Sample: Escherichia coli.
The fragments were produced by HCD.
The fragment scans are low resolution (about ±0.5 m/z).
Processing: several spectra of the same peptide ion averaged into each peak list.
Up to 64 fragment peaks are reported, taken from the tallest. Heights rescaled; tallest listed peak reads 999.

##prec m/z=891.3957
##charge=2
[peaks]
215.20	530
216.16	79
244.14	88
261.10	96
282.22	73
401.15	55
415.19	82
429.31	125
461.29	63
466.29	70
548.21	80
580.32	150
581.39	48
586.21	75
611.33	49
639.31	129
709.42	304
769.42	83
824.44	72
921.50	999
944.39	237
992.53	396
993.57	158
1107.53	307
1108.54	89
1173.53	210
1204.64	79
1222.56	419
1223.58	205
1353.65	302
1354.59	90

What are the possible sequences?
#1 ELGEMDDAPDENEAL[Label:13C(6)]K: 0.99

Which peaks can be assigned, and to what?
466.29 y4, 580.32 y5, 709.42 y6, 824.44 y7, 921.50 y8, 461.29 y8 2+, 992.53 y9, 1107.53 y10, 1222.56 y11, 1353.65 y12, 429.31 b4, 1204.64 y11-H2O, 282.22 b3-H2O, 215.20 a2, 401.15 a4, 581.39 y5 M+1, 993.57 y9 M+1, 1108.54 y10 M+1, 1223.58 y11 M+1, 1354.59 y12 M+1